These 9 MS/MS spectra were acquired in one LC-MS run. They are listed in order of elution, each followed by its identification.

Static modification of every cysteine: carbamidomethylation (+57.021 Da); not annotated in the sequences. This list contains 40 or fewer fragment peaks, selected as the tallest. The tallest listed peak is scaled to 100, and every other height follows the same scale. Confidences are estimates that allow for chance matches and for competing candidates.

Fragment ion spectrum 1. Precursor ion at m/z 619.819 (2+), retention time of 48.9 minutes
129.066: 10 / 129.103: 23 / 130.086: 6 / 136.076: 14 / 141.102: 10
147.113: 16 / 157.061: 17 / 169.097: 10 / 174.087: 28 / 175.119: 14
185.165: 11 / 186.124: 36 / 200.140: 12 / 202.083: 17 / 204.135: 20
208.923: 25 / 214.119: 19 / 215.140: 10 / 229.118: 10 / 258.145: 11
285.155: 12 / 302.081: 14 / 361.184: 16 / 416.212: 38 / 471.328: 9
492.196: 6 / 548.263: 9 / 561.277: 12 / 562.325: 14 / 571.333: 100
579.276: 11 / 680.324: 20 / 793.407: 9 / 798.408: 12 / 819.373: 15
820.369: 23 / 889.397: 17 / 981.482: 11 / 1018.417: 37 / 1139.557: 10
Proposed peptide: VGTSTLTYPN(deam)GK, almost certain
Labelled peaks:
- y4, 416.212
- y2-H2O, 186.124
- a2, 129.103
- y6, 680.324
- y2, 204.135
- y1, 147.113
- imm. Y, 136.076
- y11-H2O++, 561.277
- y5, 579.276
- b3, 258.145
- y9, 981.482
- y11, 1139.557
- y7, 793.407
- y1-NH3, 130.086

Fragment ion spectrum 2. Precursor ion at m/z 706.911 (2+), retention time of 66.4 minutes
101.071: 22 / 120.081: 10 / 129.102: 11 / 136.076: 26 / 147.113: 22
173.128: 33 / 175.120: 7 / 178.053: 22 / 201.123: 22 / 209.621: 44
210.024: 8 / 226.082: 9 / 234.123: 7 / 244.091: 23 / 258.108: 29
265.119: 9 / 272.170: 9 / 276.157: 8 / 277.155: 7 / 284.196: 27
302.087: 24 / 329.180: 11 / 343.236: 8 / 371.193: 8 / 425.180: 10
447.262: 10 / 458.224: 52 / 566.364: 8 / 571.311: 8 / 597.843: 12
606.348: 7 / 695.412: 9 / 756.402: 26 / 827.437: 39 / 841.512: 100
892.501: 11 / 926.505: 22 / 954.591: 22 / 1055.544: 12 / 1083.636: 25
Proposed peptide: SLQELPLNKIEK selected as M+1, almost certain
Labelled peaks:
- y7, 841.512
- b4, 458.224
- a2, 173.128
- internal QE, 258.108
- y9, 1083.636
- imm. Q, 101.071
- b2, 201.123
- y8, 954.591
- y1, 147.113
- y10-NH3++, 597.843
- b3, 329.180
- y1-H2O, 129.102
- internal PLNKIE, 695.412
- y2, 276.157
- internal LQE, 371.193
- internal PLNKI, 566.364
- b5, 571.311
- y10++, 606.348

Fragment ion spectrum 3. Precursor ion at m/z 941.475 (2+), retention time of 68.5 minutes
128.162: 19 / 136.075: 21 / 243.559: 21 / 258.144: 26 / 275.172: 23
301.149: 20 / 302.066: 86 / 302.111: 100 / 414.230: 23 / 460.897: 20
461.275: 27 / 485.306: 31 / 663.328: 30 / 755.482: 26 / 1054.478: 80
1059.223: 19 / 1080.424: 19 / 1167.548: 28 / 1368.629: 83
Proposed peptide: VGISGVSNLNNYSDSVQK selected as M+1, highly likely
Labelled peaks:
- y12, 1368.629
- y9, 1054.478
- y6, 663.328
- y10, 1167.548
- y4, 461.275
- y2-NH3, 258.144
- b5, 414.230
- y2, 275.172
- imm. Y, 136.075
- internal VSN, 301.149

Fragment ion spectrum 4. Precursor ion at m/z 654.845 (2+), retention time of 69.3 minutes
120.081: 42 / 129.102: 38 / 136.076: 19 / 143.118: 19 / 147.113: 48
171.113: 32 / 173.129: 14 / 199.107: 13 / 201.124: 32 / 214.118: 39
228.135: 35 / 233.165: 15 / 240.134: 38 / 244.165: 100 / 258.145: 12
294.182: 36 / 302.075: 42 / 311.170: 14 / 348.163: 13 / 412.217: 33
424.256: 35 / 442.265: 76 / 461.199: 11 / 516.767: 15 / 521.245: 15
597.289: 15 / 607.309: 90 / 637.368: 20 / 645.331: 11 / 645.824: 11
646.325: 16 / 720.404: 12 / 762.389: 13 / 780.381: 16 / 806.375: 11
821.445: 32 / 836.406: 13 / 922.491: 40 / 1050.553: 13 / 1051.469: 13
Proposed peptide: GTVQTTLPFTDK selected as M+1, almost certain
Labelled peaks:
- y5, 607.309
- y1, 147.113
- imm. F, 120.081
- y8, 922.491
- y1-H2O, 129.102
- b3-H2O, 240.134
- y7, 821.445
- prec-NH3++ isotope, 646.325
- y9-H2O++, 516.767
- y9, 1050.553
- b3, 258.145
- y6, 720.404
- prec-H2O++, 645.331
- prec-NH3++, 645.824

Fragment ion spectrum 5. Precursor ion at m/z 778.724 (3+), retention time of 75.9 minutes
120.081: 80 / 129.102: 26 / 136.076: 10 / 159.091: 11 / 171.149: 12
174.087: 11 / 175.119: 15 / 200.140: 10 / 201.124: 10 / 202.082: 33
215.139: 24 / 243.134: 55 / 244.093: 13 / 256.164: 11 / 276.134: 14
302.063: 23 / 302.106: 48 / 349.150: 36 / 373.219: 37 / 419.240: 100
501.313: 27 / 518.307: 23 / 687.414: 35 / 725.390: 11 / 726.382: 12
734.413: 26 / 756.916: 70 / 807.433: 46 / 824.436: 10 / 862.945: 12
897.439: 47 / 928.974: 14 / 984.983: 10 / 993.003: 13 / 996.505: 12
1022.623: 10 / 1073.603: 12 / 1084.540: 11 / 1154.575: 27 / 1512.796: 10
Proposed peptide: NSFQNETPVQDSWISVKPTR selected as M+1, almost certain
Labelled peaks:
- imm. F, 120.081
- y13++, 756.916
- y14++, 807.433
- y3, 373.219
- b3, 349.150
- y6, 687.414
- b2, 202.082
- y4, 501.313
- y1, 175.119
- y16++, 928.974
- internal FQ, 276.134
- y17++, 993.003
- internal NE, 244.093
- y15-H2O++, 862.945
- y9, 1073.603
- a2, 174.087
- imm. W, 159.091
- internal IS, 201.124

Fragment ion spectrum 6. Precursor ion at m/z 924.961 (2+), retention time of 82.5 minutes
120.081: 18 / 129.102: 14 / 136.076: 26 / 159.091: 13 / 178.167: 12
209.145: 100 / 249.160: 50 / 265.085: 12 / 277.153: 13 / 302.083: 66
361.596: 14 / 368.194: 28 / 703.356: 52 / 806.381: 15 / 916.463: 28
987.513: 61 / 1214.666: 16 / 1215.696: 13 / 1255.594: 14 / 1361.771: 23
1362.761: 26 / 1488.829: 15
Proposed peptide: YLDNQNLANVVDDVQK selected as M+1, highly likely
Labelled peaks:
- y9, 987.513
- y6, 703.356
- a2, 249.160
- y8, 916.463
- imm. Y, 136.076
- y1-H2O, 129.102
- b2, 277.153

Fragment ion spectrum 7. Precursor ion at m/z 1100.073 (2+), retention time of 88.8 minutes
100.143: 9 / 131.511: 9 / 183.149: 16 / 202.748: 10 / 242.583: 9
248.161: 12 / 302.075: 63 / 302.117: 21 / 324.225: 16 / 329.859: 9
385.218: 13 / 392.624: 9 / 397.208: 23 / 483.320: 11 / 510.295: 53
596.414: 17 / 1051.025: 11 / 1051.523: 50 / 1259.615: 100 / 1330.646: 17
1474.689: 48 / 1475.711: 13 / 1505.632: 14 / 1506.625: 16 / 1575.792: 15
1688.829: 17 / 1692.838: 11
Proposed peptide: IDAPILTGSAPEGTTELFHTK selected as M+1, highly likely
Labelled peaks:
- y11, 1259.615
- b5, 510.295
- y14, 1474.689
- b4, 397.208
- y16, 1688.829
- y12, 1330.646
- internal PIL, 324.225
- y15, 1575.792
- y3, 385.218
- y2, 248.161

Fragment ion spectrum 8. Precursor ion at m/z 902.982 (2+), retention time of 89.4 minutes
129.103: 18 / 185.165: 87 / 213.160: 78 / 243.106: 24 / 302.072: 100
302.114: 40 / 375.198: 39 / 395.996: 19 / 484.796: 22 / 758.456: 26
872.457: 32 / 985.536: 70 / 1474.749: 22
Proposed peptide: LVSFSDGILANQALNNK selected as M+1, highly likely
Labelled peaks:
- a2, 185.165
- b2, 213.160
- y9, 985.536
- y3, 375.198
- y8, 872.457
- y1-H2O, 129.103

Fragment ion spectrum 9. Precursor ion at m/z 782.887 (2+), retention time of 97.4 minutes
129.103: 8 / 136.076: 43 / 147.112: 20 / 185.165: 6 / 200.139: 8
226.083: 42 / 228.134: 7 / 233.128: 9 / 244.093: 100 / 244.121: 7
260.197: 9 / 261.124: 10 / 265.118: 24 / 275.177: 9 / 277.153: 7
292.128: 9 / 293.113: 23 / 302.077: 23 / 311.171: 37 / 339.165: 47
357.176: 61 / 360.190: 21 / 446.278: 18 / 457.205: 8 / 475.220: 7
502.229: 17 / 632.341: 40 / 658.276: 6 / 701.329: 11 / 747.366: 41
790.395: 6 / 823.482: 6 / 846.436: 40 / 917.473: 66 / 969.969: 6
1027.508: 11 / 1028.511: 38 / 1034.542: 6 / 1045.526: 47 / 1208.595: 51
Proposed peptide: ENLYQAVN(deam)GEWLK, almost certain
Labelled peaks:
- b2, 244.093
- y8, 917.473
- b3, 357.176
- y10, 1208.595
- b3-H2O, 339.165
- y9, 1045.526
- imm. Y, 136.076
- b2-H2O, 226.083
- y6, 747.366
- y7, 846.436
- y5, 632.341
- y9-NH3, 1028.511
- y1, 147.112
- y3, 446.278
- b4-H2O, 502.229
- b6-H2O, 701.329
- y2, 260.197
- internal YQ, 292.128
- y1-H2O, 129.103
- internal NL-CO, 200.139
- internal NL, 228.134
- internal LY, 277.153

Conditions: The sample: organism: Liquorilactobacillus hordei; strain: TMW 1.1822; material: whole culture cells; treatment: none (single culture); time: 10 hour; medium: water kefir medium. Digest: trypsin. Instrument: Q Exactive HF (fragmentation by HCD).